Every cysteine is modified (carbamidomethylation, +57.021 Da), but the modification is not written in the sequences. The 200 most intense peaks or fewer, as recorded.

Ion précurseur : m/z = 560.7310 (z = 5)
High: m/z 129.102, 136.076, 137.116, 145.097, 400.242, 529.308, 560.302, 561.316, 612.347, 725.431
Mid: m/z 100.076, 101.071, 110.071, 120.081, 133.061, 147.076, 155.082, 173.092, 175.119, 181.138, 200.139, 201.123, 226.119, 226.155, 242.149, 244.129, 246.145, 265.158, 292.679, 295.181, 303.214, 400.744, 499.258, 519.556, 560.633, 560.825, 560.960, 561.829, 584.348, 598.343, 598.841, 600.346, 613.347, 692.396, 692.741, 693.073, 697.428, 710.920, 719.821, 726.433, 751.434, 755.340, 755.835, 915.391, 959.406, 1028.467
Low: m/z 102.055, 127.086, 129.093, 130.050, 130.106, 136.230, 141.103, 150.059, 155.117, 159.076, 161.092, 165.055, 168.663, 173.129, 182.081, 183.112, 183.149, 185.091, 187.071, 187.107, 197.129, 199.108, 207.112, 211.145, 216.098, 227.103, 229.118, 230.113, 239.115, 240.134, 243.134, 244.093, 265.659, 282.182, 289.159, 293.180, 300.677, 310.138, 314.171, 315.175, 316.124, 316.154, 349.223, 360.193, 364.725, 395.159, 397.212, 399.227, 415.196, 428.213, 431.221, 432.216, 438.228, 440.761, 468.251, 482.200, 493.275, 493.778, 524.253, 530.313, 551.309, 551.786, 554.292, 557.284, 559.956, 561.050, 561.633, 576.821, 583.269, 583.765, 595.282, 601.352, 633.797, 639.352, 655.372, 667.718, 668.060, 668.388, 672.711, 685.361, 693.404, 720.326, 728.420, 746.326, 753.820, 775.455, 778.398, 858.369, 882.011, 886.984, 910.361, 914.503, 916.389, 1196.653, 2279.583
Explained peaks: y1 = 175.12, y2 = 303.21, y4 = 529.31, y4(2+) = 265.16, y5 = 600.35, y5(2+) = 300.68, y6(2+) = 364.73, y7(2+) = 400.24, y8 = 914.50, y9(2+) = 493.28, y11(2+) = 598.34, y11(3+) = 399.23, y13(2+) = 710.92, y16(2+) = 882.01, y19(3+) = 692.40, b2 = 159.08, b3 = 315.18, b5 = 499.26, b6 = 612.35, b7 = 725.43, b11(2+) = 576.82, b19(3+) = 667.72, a6 = 584.35, PIA internal = 282.18, PSKD internal = 428.21, PSKDVK internal = 655.37, immonium E = 102.06, y4(2+) isotope = 265.66, y7(2+) isotope = 400.74, y9(2+) isotope = 493.78, y4 isotope = 530.31, y11(2+) isotope = 598.84, y5 isotope = 601.35, b6 isotope = 613.35, b7 isotope = 726.43
Best candidate: SARPSILPSKDVKPKPIADAKAPEKR - secure, 99%
Molecular formula: C124H215N37O36
Theoretical neutral mass: 2798.6130 Da
Precursor error: +2.0 ppm
Matched intensity: 29%
Cleavages seen: 17 of 25
Protein match: Microtubule-associated protein 4 (MAP4, P27816)
Position in protein: 760-785
Protein's organism: Homo sapiens
Precursor neutral mass: 2798.619 Da

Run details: The sample comes from Homo sapiens. Sample conditions: strain: MCF-7; material: cell lysate; method: SILAC, Q Exactive; silac pair: MCF-7 vs MCF-7 control. MS/MS fragmentation: HCD.